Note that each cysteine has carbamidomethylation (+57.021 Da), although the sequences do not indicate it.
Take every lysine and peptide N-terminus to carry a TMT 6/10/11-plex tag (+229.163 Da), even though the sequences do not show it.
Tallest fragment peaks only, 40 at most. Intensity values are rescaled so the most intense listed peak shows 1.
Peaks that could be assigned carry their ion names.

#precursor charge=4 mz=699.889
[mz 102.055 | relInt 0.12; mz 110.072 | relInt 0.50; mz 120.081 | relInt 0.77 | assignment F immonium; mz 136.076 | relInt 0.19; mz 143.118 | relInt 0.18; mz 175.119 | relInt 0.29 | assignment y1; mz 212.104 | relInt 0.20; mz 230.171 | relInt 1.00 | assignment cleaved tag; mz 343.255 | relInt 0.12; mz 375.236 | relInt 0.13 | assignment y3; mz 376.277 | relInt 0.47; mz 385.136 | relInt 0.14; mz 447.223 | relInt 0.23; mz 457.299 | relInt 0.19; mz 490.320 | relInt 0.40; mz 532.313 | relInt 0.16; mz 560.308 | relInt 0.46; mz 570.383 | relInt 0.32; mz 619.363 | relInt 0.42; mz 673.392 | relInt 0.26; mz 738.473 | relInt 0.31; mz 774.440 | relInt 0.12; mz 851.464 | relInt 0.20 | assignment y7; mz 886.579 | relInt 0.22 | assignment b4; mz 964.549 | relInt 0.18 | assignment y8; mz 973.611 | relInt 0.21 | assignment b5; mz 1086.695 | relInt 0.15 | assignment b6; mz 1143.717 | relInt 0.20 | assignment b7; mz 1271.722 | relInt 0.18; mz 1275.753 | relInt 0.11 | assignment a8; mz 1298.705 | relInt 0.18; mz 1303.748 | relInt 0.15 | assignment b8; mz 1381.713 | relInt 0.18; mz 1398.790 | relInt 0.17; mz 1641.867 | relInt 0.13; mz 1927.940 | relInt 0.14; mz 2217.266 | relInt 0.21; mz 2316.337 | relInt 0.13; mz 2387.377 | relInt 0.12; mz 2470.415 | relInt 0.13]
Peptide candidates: {"KIADSIGCSTNNILFLTDVTR": "good, 90%"}
PTMs: only the fixed ones
Chemical formula: C116[13C]8H208N30[15N]2O38S
Theoretical neutral mass: 2795.5257 Da
Bond coverage: 9 of 20
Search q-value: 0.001
From protein: Enolase-phosphatase E1 (ENOPH1, Q9UHY7)
Location: 195-215
Stretches of unproven order: K1-D4, S9-I13, F15-D18, V19-T20

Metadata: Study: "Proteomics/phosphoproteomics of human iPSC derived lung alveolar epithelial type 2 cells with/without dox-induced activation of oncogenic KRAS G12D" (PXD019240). The biological source of the sample is Homo sapiens. Experimental condition: strain: iPSC line with NKX2-1 GFP and SFTPC tdTomato reporters; material: iPSC-derived alveolar epithelial type 2 cells; genotype: doxycycline-inducible KRAS G12D in AAVS1; extract: whole proteome; tmt mix: doxycycline vs vehicle. Peptides were generated by digestion with trypsin. The measurements were made on Q Exactive HF-X. Charge deconvolution was applied to those fragments whose charge was readable.